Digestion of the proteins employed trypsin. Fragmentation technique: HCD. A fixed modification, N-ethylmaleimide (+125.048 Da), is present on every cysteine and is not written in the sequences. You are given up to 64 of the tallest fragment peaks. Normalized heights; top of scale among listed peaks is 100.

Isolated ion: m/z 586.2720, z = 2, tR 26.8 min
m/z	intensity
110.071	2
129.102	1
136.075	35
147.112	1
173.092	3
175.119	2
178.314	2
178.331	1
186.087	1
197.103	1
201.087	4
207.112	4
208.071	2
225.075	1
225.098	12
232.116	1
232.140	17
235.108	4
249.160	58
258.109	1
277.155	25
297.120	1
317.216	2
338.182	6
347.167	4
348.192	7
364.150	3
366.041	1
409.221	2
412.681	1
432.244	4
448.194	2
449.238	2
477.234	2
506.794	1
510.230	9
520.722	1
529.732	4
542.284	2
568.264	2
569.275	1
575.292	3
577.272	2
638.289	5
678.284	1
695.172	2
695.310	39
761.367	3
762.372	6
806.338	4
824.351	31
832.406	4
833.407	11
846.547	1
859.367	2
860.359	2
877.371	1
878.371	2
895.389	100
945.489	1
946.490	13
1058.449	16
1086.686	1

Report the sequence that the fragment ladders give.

Precursor m/z 586.2720 at 2+ works out to 1170.529 Da neutral mass.

y ladder, starting at 19.018 for water plus a proton, read from the C-terminus:
y1 175.119: +156.101 = R
y2 232.140: +57.021 = G
y3 347.167: +115.027 = D
y4 510.230: +163.063 = Y
y5 638.289: +128.059 = Q
y6 695.310: +57.021 = G
y7 824.351: +129.041 = E
y8 895.389: +71.038 = A
y9 1058.449: +163.060 = Y
How far from the last y ion to MH+? 113.09 = L/I

b series, read from the N-terminus, beginning at a proton (1.007):
b2 277.155: +276.148 = tentatively L/I + Y, order unknown
b3 348.192: +71.037 = A
b4 477.234: +129.042 = E

The peptide LYAEGQYDGR is the match, with a theoretical mass of 1170.531 Da. Caveat: nothing in these steps tells L from I.

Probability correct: 99%
Explained peaks: y8 at 895.389, a2 at 249.160, y6 at 695.310, Imm-Y at 136.075, y7 at 824.351, b2 at 277.155, y2 at 232.140, y9 at 1058.449, y4 at 510.230, b3 at 348.192, y5 at 638.289, internal-AE at 201.087, internal-YA at 235.108, internal-YA-28 at 207.112, y3 at 347.167, y7-18 at 806.338, y9^2 at 529.732, internal-YAE at 364.150, internal-AE-28 at 173.092, y1 at 175.119, prec-18^2 at 577.272, a4 at 449.238, y8-17 at 878.371, y8^2 at 448.194, b4 at 477.234, y9-18^2 at 520.722, y8-18 at 877.371, internal-GQ at 186.087, internal-AEG at 258.109, y6-17 at 678.284, y7^2 at 412.681